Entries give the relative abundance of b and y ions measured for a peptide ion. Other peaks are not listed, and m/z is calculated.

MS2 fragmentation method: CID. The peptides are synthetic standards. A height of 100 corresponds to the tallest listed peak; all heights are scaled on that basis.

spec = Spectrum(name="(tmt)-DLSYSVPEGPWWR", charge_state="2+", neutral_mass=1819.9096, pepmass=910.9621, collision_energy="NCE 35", peaks={345.197: (20, "b1"), 361.198: (2, "y2"), 458.281: (13, "b2"), 464.227: (1, "y7(2+)"), 545.313: (17, "b3"), 644.330: (4, "y4"), 701.352: (100, "y5"), 708.377: (17, "b4"), 795.409: (40, "b5"), 830.394: (2, "y6"), 894.477: (56, "b6"), 927.447: (70, "y7"), 991.530: (2, "b7"), 1026.516: (11, "y8"), 1113.548: (21, "y9"), 1120.572: (46, "b8"), 1177.594: (5, "b9"), 1276.611: (13, "y10"), 1363.643: (17, "y11"), 1460.726: (3, "b11"), 1476.727: (14, "y12"), 1646.805: (4, "b12")})

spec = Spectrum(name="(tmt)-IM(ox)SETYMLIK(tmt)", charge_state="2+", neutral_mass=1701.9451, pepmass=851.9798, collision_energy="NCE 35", peaks={343.254: (20, "b1"), 376.276: (100, "y1"), 489.360: (40, "y2"), 602.444: (20, "y3"), 733.484: (40, "y4"), 997.595: (40, "y6"), 1214.600: (40, "b8"), 1327.684: (40, "b9")})

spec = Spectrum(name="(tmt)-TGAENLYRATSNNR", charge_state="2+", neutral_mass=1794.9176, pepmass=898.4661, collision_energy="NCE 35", peaks={331.218: (9, "b1"), 388.239: (9, "b2"), 403.205: (4, "y3"), 459.276: (26, "b3"), 490.237: (9, "y4"), 567.809: (9, "b8(2+)"), 588.319: (100, "b4"), 591.284: (13, "y5"), 604.810: (48, "y10(2+)"), 653.851: (9, "b10(2+)"), 662.322: (57, "y6"), 669.331: (9, "y11(2+)"), 697.367: (4, "b11(2+)"), 702.362: (30, "b5"), 733.361: (22, "y13(2+)"), 754.389: (17, "b12(2+)"), 811.410: (83, "b13(2+)"), 815.446: (35, "b6"), 818.423: (9, "y7"), 978.509: (22, "b7"), 981.486: (9, "y8"), 1094.570: (13, "y9"), 1134.610: (35, "b8"), 1205.648: (9, "b9"), 1208.613: (57, "y10"), 1306.695: (13, "b10"), 1393.727: (4, "b11"), 1465.714: (9, "y13"), 1507.770: (17, "b12"), 1621.813: (61, "b13")})